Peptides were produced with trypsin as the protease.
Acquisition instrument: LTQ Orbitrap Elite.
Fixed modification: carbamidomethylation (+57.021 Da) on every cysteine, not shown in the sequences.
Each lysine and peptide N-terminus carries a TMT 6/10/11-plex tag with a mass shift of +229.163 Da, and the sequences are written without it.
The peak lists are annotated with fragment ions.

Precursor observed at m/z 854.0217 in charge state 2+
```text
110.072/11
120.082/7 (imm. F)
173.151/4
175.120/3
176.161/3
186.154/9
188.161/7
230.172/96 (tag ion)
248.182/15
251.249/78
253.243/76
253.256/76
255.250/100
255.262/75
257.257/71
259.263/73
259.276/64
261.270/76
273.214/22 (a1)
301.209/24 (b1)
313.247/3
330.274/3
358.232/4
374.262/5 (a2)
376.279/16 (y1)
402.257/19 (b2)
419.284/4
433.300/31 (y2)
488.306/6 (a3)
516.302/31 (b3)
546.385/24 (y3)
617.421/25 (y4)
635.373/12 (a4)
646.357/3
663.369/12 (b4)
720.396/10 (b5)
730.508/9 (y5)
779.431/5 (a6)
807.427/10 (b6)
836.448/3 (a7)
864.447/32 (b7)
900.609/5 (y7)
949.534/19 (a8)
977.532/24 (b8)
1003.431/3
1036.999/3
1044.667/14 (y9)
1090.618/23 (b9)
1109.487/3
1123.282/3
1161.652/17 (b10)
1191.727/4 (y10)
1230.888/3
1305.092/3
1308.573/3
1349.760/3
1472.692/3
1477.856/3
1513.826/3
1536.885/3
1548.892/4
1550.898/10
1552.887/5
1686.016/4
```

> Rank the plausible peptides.
* ATNFGSGLLALGK, 0.99

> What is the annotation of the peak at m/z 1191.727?
m/z 1191.727 is identified as y10, representing the last 10 residues (FGSGLLALGK), charge 1+.